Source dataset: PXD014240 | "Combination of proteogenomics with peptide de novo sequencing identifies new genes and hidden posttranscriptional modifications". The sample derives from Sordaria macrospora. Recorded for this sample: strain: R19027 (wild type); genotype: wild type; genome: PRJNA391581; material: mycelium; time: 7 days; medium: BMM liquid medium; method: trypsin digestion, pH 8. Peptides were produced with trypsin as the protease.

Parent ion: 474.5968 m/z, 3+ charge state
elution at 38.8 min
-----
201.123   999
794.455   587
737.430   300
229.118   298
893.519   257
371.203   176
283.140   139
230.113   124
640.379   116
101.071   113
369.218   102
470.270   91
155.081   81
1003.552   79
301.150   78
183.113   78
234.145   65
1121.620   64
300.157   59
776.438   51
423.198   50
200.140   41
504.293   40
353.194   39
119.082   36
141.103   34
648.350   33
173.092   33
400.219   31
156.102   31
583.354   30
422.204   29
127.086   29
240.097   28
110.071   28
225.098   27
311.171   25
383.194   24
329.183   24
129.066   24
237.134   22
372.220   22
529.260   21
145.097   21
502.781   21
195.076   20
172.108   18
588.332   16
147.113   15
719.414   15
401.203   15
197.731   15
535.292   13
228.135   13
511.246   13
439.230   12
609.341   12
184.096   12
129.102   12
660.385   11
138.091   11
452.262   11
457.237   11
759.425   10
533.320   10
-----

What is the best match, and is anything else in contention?
1) DLATQVGPGLVHSK | high

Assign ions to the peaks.
| m/z | ion |
|---|---|
| 147.113 | y_1 |
| 234.145 | y_2 |
| 371.203 | y_3 |
| 470.270 | y_4 |
| 583.354 | y_5 |
| 640.379 | y_6 |
| 737.430 | y_7 |
| 369.218 | y_7^2 |
| 794.455 | y_8 |
| 893.519 | y_9 |
| 229.118 | b_2 |
| 300.157 | b_3 |
| 401.203 | b_4 |
| 529.260 | b_5 |
| 129.102 | y_1-H2O |
| 353.194 | y_3-H2O |
| 452.262 | y_4-H2O |
| 719.414 | y_7-H2O |
| 776.438 | y_8-H2O |
| 502.781 | y_10-NH3^2 |
| 588.332 | y_12-H2O^2 |
| 383.194 | b_4-H2O |
| 511.246 | b_5-H2O |
| 201.123 | a_2 |
| 127.086 | internal-GP-CO |
| 145.097 | internal-AT-CO |
| 155.081 | internal-GP |
| 173.092 | internal-AT |
| 200.140 | internal-QV-CO |
| 225.098 | internal-HS |
| 228.135 | internal-QV |
| 230.113 | internal-TQ |
| 237.134 | internal-VH |
| 283.140 | internal-ATQ-H2O |
| 301.150 | internal-ATQ |
| 311.171 | internal-VGPG |
| 329.183 | internal-TQV |
| 400.219 | internal-ATQV |
| 504.293 | internal-PGLVH |
| 101.071 | Q immonium |
| 110.071 | H immonium |

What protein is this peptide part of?
Beige protein homolog 1 (SMACR_01350, A0A8S8ZYA7), residues 534 to 547.

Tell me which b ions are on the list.
b2, b3, b4 and b5.

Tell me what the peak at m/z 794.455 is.
The peak at m/z 794.455 is the ion y_8, which here means the last 8 residues (GPGLVHSK), charge 1+.

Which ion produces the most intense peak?
m/z: 201.123 | Ion: a_2 | Description: the first 2 residues (DL), charge 1+, minus CO